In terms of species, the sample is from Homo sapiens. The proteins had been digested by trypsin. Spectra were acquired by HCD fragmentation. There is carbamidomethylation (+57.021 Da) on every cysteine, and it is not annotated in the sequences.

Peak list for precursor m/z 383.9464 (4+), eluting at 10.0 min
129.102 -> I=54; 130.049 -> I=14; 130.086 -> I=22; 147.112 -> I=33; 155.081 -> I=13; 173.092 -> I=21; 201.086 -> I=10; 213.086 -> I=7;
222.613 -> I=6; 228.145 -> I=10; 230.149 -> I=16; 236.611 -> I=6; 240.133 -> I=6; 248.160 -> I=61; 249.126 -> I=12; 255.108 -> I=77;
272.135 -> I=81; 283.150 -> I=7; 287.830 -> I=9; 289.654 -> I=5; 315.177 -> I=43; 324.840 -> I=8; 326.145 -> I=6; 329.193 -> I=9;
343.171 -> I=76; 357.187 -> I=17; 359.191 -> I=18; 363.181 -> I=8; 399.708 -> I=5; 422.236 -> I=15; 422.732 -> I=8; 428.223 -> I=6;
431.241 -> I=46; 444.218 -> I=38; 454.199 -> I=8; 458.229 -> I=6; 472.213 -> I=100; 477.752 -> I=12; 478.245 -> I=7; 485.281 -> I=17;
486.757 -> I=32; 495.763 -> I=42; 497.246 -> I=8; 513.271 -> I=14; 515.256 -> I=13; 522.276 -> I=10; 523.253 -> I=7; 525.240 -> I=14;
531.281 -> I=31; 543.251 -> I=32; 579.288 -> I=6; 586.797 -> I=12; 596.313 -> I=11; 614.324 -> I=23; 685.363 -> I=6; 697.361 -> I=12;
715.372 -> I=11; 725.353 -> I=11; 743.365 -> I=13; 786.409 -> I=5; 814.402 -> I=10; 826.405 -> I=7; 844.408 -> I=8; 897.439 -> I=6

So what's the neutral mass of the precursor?
1531.756 Da. Working: subtract the proton mass 1.00728 from the m/z, then multiply by 4.

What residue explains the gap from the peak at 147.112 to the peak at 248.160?
The gap equals 101.048 and corresponds to threonine (T), which has a residue mass of 101.048.

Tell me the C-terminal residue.
It is lysine (K).

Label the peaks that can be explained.
- 147.112: y1 +K
- 248.160: y2 +T
- 431.241: y7^2
- 287.830: y7^3
- 495.763: y8^2 +E
- 531.281: y9^2 +A
- 272.135: b2 +DR
- 343.171: b3 +A
- 472.213: b4 +E
- 236.611: b4^2
- 543.251: b5 +A
- 129.102: y1-H2O
- 130.086: y1-NH3
- 230.149: y2-H2O
- 359.191: y3-H2O
- 422.236: y7-H2O^2
- 422.732: y7-NH3^2
- 486.757: y8-H2O^2
- 522.276: y9-H2O^2
- 586.797: y10-H2O^2
- 255.108: b2-NH3
- 326.145: b3-NH3
- 454.199: b4-H2O
- 525.240: b5-H2O
- 315.177: a3
- 444.218: a4
- 515.256: a5
- 173.092: AE-CO internal
- 201.086: AE internal
- 228.145: RA internal
- 357.187: RAE internal
- 428.223: RAEA internal
- 485.281: AREK internal

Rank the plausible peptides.
DRAEAEAREKETK (confidence 0.99)

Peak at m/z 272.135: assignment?
Identity of m/z 272.135: b2 - the first 2 residues (DR), charge 1+.

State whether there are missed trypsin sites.
Count: 3. Location: after R2, R8 and K10.

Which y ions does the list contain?
y1, y2, y7, y8 and y9.